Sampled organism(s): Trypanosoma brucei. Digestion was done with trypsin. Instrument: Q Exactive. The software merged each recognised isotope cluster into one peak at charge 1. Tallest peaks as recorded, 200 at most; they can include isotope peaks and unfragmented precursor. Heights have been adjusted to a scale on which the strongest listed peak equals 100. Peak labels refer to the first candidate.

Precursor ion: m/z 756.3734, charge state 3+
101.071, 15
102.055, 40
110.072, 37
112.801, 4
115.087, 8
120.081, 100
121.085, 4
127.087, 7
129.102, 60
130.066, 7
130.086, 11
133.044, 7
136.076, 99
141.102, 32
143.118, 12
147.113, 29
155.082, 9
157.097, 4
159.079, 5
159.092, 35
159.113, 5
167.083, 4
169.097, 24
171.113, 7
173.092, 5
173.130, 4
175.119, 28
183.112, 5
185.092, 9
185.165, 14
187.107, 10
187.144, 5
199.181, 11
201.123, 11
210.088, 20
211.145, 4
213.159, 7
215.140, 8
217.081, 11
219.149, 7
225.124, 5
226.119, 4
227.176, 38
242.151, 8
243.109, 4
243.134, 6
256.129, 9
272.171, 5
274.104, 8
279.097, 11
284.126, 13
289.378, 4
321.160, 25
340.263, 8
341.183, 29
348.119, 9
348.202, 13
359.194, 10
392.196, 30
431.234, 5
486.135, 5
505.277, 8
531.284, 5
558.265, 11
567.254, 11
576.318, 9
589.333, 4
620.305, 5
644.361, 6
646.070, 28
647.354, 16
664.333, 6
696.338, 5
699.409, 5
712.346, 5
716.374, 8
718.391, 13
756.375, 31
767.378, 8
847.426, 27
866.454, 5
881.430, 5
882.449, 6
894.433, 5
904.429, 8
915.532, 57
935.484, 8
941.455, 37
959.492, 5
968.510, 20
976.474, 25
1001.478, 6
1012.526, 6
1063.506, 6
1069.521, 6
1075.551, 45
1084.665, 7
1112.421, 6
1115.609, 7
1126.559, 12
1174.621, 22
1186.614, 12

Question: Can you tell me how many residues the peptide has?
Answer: Residues: 21.

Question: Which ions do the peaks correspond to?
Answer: Q immonium at 101.071 | a_1 at 102.055 | H immonium at 110.072 | F immonium at 120.081 | F immonium iso1 at 121.085 | y_1-H2O at 129.102 | y_1-NH3 at 130.086 | y_1 at 147.113 | b_2 at 217.081 | b_3 at 274.104 | y_2 at 321.160 | internal PLH at 348.202 | y_3 at 392.196 | y_4 at 505.277 | internal PAQNF at 558.265 | y_5 at 576.318 | y_6 at 647.354 | b_7-H2O at 716.374 | y_7 at 718.391 | parent(3+) at 756.375 | y_14(2+) at 767.378 | y_8 at 847.426 | y_9 at 976.474 | b_10-H2O at 1012.526 | y_20(2+) at 1069.521 | b_11-H2O at 1126.559

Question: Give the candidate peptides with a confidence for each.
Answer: ESGLPLHPAQNFEEAAALAC[Propionamide]K
Estimated probability: 90%
Not ruled out: nothing close

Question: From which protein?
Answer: Succinate--CoA ligase [ADP-forming] subunit beta, mitochondrial (Tb10.6k15.3250, Q38AM2), residues 483 to 503.

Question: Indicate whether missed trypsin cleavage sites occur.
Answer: No missed cleavages.

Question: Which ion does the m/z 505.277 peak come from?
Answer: The ion y_4 accounts for m/z 505.277: the last 4 residues (LACK), charge 1+.